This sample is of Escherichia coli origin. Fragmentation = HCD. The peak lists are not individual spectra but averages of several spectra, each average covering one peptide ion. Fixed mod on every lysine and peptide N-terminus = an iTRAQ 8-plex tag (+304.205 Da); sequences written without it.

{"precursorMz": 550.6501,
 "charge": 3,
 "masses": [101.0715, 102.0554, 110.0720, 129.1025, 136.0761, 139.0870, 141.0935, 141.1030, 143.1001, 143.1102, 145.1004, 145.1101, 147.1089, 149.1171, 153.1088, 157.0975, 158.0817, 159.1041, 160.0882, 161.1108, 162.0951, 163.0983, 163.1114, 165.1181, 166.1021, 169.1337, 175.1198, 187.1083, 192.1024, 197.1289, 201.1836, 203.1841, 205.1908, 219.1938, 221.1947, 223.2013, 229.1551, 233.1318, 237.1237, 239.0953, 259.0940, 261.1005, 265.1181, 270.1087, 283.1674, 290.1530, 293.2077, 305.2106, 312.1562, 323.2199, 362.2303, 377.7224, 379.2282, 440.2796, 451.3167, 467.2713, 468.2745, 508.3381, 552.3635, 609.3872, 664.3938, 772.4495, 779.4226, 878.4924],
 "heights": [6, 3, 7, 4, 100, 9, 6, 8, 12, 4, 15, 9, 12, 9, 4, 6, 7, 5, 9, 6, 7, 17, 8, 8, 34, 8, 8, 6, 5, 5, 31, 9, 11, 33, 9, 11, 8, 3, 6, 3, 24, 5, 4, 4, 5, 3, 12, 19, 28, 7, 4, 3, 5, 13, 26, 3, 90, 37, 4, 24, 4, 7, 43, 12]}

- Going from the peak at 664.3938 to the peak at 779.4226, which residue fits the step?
  The spacing comes out at 115.0288. That corresponds to aspartate (D), residue mass 115.0269.

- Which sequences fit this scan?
    YPVDVYTGK | 99%

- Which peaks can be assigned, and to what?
  imm Y at 136.0761; internal-PV-28 at 169.1337; internal-PV at 197.1289; internal-YT-28 at 237.1237; internal-YT at 265.1181; tag ion at 305.2106; internal-PVD at 312.1562; y4-18^2 at 377.7224; a1 at 440.2796; y1 at 451.3167; b1 at 468.2745; y2 at 508.3381; y3 at 609.3872; b3 at 664.3938; y4 at 772.4495; b4 at 779.4226; b5 at 878.4924

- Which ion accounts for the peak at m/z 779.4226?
  m/z 779.4226 = b4; the first 4 residues (YPVD), charge 1+.

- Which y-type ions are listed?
  y1, y2, y3 and y4.

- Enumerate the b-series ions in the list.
  b1, b3, b4 and b5.

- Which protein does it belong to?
  Protein YiiM (yiiM, P32157), residues 3 to 11.